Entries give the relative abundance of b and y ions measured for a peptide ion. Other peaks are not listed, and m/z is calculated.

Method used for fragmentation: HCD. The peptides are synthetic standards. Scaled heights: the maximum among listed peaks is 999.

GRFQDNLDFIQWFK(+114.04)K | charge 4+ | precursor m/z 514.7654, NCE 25
147.113 150 y1
214.130 70 b2
245.132 50 b4^2
302.646 60 b5^2
359.667 200 b6^2
361.198 60 b3
361.703 60 y4^2
370.875 40 y7^3
389.251 220 y2
416.209 290 b7^2
425.732 180 y5^2
446.912 30 y9^3
473.723 80 b8^2
482.274 280 y6^2
489.257 280 b4
536.319 450 y3
555.808 470 y7^2
604.284 340 b5
613.322 689 y8^2
669.864 200 y9^2
718.327 949 b6
722.398 999 y4
831.411 50 b7
850.457 639 y5
946.438 170 b8
963.541 150 y6
1093.506 80 b9
1110.609 40 y7

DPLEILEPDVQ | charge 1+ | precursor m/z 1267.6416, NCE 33
147.076 80 y1
213.087 200 b2
246.145 120 y2
326.171 210 b3
361.172 20 y3
455.214 999 b4
458.225 559 y4
568.298 629 b5
587.267 30 y5
681.382 310 b6
810.424 160 b7

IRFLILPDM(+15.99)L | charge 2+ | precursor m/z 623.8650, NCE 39
270.192 120 b2
279.137 250 y2
394.164 110 y3
417.261 90 b3
491.217 340 y4
530.345 340 b4
604.301 90 y5
643.429 999 b5
756.513 909 b6
968.593 679 b8

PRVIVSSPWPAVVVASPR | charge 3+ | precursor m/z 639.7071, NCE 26
175.119 20 y1
272.172 50 y2
359.204 140 y3
370.227 50 b7^2
418.753 110 b8^2
430.241 310 y4
448.272 839 y9^2
466.314 60 b4
511.793 140 b9^2
529.309 470 y5
560.319 190 b10^2
565.382 60 b5
589.838 50 y11^2
595.838 200 b11^2
628.378 569 y6
645.372 210 b12^2
652.414 40 b6
694.906 110 b13^2
727.446 320 y7
739.446 380 b7
744.440 30 b14^2
798.483 200 y8
895.536 999 y9
1022.578 839 b9
1081.615 40 y10
1190.668 60 b11
1289.736 30 b12

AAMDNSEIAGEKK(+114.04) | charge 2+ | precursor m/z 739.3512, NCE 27
143.081 120 b2
261.156 250 y1
274.122 70 b3
389.149 110 b4
389.251 290 y2
503.192 90 b5
518.293 100 y3
575.315 669 y4
590.224 60 b6
602.794 120 y10^2
646.352 999 y5
668.314 290 y11^2
703.833 120 y12^2
719.266 130 b7
759.436 559 y6
832.351 70 b8
888.479 360 y7
903.388 50 b9
975.511 410 y8
1089.553 270 y9
1204.580 400 y10
1335.621 110 y11

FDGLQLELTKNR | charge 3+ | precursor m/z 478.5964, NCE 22
263.103 220 b2
316.198 20 y5^2
320.124 40 b3
380.719 10 y6^2
433.208 10 b4
437.261 70 y7^2
501.291 200 y8^2
518.305 20 y4
557.833 60 y9^2
586.343 999 y10^2
631.389 20 y5
643.857 549 y11^2
760.431 20 y6
873.515 10 y7

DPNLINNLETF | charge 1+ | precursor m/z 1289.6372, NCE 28
213.087 50 b2
327.130 390 b3
440.214 999 b4
553.298 639 b5
667.341 260 b6
737.346 70 y6
781.384 350 b7
894.468 500 b8
1023.511 200 b9
1124.558 100 b10

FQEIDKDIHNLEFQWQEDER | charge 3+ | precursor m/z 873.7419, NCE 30
175.119 330 y1
276.134 989 b2
304.162 999 y2
405.177 515 b3
419.188 113 y3
548.231 175 y4
563.780 227 b9^2
620.801 463 b10^2
633.288 72 b5
676.290 330 y5
677.344 227 b11^2
741.865 505 b12^2
815.399 216 b13^2
815.866 103 y12^2
862.369 886 y6
876.410 391 b7
879.428 103 b14^2
989.494 216 b8
990.428 360 y7
993.969 93 y15^2
1051.482 113 y16^2
1108.024 206 y17^2
1137.496 679 y8
1172.546 288 y18^2
1266.539 463 y9
1379.623 299 y10
1493.666 268 y11
1630.724 82 y12

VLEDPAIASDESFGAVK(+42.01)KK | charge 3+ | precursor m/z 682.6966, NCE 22
213.160 300 b2
342.202 50 b3
457.229 80 b4
619.325 10 y11^2
654.843 60 y12^2
711.385 20 y13^2
746.904 20 y14^2
795.430 420 y15^2
852.944 290 y16^2
917.465 999 y17^2
974.007 140 y18^2
1237.642 10 y11
1308.679 10 y12

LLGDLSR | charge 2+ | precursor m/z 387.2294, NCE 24
175.119 20 y1
227.175 140 b2
330.687 30 y6^2
375.235 110 y3
490.262 30 y4
547.283 999 y5
660.367 240 y6

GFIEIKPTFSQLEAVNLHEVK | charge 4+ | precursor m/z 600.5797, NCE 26
147.113 110 y1
205.097 549 b2
246.181 140 y2
318.181 240 b3
375.224 70 y3
419.743 90 y7^2
447.224 120 b4
455.261 170 y8^2
456.249 80 y12^3
505.272 30 y13^3
512.283 160 y4
519.783 210 y9^2
560.308 70 b5
560.805 20 b10^2
571.305 120 y15^3
576.325 400 y10^2
614.004 190 y16^3
625.367 90 y5
640.354 70 y11^2
651.698 210 y17^3
681.377 20 b12^2
683.870 160 y12^2
688.403 20 b6
694.713 450 y18^3
732.407 999 y19^3
739.410 310 y6
757.404 40 y13^2
807.928 60 y14^2
838.478 220 y7
856.454 759 y15^2
886.503 50 b8
909.515 300 y8
920.502 120 y16^2
977.044 110 y17^2
1033.572 50 b9
1038.558 290 y9
1041.565 20 y18^2
1151.642 120 y10
1248.662 30 b11
1366.733 20 y12